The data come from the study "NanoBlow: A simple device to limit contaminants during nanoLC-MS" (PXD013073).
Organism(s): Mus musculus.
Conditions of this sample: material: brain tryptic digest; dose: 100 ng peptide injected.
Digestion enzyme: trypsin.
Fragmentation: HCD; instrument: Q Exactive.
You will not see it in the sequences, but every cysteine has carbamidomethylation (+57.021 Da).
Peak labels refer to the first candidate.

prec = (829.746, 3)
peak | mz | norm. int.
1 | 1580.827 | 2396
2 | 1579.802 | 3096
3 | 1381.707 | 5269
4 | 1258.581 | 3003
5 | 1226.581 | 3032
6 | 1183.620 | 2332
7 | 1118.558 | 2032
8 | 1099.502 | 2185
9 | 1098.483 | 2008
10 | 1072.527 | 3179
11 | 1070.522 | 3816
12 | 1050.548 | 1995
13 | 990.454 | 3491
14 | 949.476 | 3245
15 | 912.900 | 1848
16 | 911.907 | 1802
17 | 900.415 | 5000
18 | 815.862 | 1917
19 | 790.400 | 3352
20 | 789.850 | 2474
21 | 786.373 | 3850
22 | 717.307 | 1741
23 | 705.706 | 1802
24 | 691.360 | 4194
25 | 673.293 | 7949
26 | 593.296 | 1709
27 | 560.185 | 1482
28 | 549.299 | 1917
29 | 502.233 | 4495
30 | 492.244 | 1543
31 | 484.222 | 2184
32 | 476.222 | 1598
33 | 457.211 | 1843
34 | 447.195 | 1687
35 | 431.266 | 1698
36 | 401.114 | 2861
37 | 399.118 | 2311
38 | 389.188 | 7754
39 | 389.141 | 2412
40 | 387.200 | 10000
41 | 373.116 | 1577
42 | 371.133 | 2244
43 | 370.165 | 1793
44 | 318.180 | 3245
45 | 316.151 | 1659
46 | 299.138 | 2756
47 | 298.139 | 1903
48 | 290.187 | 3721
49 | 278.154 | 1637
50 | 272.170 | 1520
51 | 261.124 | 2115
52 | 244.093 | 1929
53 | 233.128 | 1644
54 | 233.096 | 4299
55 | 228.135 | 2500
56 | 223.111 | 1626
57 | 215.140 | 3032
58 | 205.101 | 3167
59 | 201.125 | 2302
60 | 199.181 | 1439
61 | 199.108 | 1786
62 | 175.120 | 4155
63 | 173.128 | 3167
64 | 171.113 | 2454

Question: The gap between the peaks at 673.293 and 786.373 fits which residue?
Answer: The residue matching the gap of 113.080 is leucine or isoleucine (L/I), residue mass 113.084.

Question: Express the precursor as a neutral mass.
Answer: Mass (neutral) 2486.216 Da, computed as (m/z − 1.00728) × 3.

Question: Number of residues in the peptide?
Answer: Its length is 23 residues.

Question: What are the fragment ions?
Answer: 175.120 [y1], 205.101 [a2], 233.096 [b2], 387.200 [y3], 484.222 [y4-H2O], 502.233 [y4], 673.293 [y6], 691.360 [y13²⁺], 786.373 [y7], 790.400 [y15²⁺], 900.415 [y8], 1070.522 [y10], 1183.620 [y11], 1381.707 [y13], 1579.802 [y15]

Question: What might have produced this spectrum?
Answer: TMSSIPYQPTPTLGLNLGNDPDR
Assignment confidence: 99%

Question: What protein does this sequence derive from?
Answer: Glutamate receptor ionotropic, delta-2 (Grid2, Q61625), residues 981 to 1003.